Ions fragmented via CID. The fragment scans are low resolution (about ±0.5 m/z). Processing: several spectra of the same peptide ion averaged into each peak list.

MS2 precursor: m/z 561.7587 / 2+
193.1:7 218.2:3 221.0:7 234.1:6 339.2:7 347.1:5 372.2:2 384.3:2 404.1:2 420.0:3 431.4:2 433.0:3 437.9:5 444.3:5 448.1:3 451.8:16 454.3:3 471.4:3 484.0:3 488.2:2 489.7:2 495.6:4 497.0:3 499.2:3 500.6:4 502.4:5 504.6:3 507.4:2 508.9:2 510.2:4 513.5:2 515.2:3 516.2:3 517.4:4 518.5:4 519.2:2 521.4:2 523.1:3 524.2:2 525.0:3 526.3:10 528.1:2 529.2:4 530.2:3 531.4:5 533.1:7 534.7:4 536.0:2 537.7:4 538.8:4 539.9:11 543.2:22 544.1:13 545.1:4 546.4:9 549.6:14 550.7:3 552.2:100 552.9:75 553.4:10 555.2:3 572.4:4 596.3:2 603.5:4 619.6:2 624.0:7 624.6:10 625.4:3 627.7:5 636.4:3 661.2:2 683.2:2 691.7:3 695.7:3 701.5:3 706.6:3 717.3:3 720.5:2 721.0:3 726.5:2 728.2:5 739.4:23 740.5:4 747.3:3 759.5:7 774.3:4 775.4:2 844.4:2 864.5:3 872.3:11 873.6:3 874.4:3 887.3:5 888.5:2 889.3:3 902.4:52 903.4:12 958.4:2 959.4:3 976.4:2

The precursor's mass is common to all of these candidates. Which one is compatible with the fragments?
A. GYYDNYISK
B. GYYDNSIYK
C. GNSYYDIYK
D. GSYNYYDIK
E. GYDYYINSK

Pick A, GYYDNYISK. Count of matched b and y ions: 13 for A, 10 for B, 5 for C, 4 for D and 10 for E.

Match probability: 99%
Fragment assignments: 193.1: a2, 221.0: b2, 234.1: y2, 347.1: y3, 451.8: y7 2+, 499.2: b4, 510.2: y4, 552.9: precursor-H2O 2+, 739.4: y6, 740.5: y6 iso1, 872.3: b7-NH3, 889.3: b7, 902.4: y7, 903.4: y7 iso1, 958.4: b8-H2O, 976.4: b8